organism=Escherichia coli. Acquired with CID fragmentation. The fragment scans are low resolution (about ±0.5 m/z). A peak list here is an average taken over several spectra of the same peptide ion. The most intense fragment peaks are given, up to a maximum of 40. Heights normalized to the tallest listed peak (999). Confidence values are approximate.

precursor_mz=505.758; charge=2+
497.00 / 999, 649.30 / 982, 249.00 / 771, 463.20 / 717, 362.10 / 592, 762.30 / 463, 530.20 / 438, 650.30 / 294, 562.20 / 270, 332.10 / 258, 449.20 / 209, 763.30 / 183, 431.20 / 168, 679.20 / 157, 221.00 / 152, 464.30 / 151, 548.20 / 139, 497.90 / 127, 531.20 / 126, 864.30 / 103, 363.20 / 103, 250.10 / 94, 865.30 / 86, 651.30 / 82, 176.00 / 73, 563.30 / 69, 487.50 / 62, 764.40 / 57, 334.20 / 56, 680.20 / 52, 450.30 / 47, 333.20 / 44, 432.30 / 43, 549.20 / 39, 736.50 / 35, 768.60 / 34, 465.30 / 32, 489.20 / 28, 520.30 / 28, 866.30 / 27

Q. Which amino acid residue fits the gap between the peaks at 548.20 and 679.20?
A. A residue mass of 131.04, that of methionine (M), matches the observed gap of 131.00.

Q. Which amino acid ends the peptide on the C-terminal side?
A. That is lysine (K).

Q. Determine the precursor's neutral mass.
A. Computed: 1009.501 Da. Method: (m/z − 1.00728) × 2.

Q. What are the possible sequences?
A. Q[Gln->pyro-Glu]HLSVMGQK
Confidence in the match: 99%

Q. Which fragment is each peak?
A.
precursor-H2O 2+	497.00
y6	649.30
b2	249.00
y4	463.20
b3	362.10
y7	762.30
b5-H2O	530.20
y6 M+1	650.30
y5	562.20
y3	332.10
b4	449.20
y7 M+1	763.30
b4-H2O	431.20
b6	679.20
a2	221.00
y4 M+1	464.30
b5	548.20
b8	864.30
b3 M+1	363.20
y5 M+1	563.30
a3	334.20
b6 M+1	680.20
b4-H2O M+1	432.30
b5 M+1	549.20
a5	520.30